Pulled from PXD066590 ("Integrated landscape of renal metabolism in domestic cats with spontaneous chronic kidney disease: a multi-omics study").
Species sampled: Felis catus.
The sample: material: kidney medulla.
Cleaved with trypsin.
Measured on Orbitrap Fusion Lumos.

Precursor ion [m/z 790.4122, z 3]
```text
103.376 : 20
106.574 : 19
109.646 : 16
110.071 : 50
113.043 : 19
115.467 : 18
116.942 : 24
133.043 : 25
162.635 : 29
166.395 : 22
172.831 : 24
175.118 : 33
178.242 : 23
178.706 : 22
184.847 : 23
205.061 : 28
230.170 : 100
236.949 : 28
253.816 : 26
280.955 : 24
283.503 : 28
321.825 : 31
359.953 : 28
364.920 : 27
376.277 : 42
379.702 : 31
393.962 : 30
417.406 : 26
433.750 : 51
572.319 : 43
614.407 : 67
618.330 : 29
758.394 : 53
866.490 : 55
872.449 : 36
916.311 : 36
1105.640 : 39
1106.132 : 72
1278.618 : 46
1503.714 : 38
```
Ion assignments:
| m/z | ion |
|---|---|
| 175.118 | y1 |
| 758.394 | y6 |
| 379.702 | y6^2 |
| 872.449 | y7 |
| 1278.618 | y11 |
| 1503.714 | y14 |
| 614.407 | b4 |
| 866.490 | b6 |
| 433.750 | b6^2 |
| 618.330 | b11^2 |
| 110.071 | imm H |
| 133.043 | imm C(cam) |
| 230.170 | intact tag |
Shortlist: {"(tmt)-ASLLHDPGASGYVNPQC(cam)VVR": 0.90}
Molecular formula: C100[13C]4H166N29[15N]O31S; Error: -0.5 ppm; Backbone bonds with an ion: 7 of 19; Taxon: Felis catus; Observed mass: 2368.215 Da; Order not shown by the fragments: A1-L4, H5-D6, P7-A9, S10-G11, Y12-V13, P15-V19